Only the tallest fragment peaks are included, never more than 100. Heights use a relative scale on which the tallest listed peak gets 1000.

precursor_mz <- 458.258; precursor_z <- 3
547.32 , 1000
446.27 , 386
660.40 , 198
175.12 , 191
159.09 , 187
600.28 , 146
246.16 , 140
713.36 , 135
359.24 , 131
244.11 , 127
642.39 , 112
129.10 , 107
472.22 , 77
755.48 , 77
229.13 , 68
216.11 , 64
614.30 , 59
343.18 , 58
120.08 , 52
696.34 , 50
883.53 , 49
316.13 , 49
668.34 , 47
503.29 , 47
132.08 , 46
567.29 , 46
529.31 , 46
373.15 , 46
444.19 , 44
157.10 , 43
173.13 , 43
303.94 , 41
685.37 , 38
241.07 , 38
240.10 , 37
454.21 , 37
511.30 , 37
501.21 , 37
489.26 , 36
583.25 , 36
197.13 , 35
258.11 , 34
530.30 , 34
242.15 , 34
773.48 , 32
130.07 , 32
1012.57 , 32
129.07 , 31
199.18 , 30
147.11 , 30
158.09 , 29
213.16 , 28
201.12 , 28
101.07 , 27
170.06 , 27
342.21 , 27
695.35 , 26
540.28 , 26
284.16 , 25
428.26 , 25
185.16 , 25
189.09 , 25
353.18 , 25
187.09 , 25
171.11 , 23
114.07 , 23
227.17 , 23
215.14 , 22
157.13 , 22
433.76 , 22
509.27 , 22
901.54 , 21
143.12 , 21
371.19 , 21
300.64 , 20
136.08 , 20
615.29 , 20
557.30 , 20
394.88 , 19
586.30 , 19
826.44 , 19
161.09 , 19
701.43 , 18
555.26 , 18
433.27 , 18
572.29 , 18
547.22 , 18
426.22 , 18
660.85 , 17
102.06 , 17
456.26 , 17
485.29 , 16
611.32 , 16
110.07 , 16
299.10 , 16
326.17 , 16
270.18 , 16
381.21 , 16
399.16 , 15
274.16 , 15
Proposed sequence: VGWEQLLTSIAR
Assignment confidence: 0.99
Source protein: Alpha-actinin-3 (Actn3, O88990)
Order not fixed by the main ion series: V1-G2
Peak identities: 101.07 (imm Q); 102.06 (imm E); 129.10 (a(2)); 157.10 (b(2)); 158.09 (y(1)-NH3); 159.09 (imm W); 161.09 (internal TS-CO); 173.13 (internal SI-CO); 175.12 (y(1)); 189.09 (internal TS); 197.13 (internal LT-H2O); 199.18 (internal LL-CO); 201.12 (internal SI); 215.14 (internal LT); 216.11 (internal GW-CO); 227.17 (internal LL); 229.13 (y(2)-NH3); 240.10 (internal EQ-H2O); 242.15 (internal QL); 244.11 (internal GW); 246.16 (y(2)); 258.11 (internal EQ); 274.16 (y(5)^2); 316.13 (internal WE); 342.21 (y(3)-NH3); 343.18 (b(3)); 353.18 (internal EQL-H2O); 359.24 (y(3)); 371.19 (internal EQL); 373.15 (internal GWE); 428.26 (y(4)-H2O); 444.19 (internal WEQ); 446.27 (y(4)); 454.21 (b(4)-H2O); 472.22 (b(4)); 501.21 (internal GWEQ); 529.31 (y(5)-H2O); 547.32 (y(5)); 583.25 (b(5)-NH3); 600.28 (b(5)); 642.39 (y(6)-H2O); 660.40 (y(6)); 685.37 (a(6)); 695.35 (b(6)-H2O); 696.34 (b(6)-NH3); 713.36 (b(6)); 755.48 (y(7)-H2O); 773.48 (y(7)); 826.44 (b(7)); 883.53 (y(8)-H2O); 901.54 (y(8)); 1012.57 (y(9)-H2O)

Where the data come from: organism=Mus musculus. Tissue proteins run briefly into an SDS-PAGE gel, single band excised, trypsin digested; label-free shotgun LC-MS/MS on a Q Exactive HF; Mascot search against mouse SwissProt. Enzyme used for proteolysis: trypsin. Recorded with HCD fragmentation (instrument: Q Exactive HF).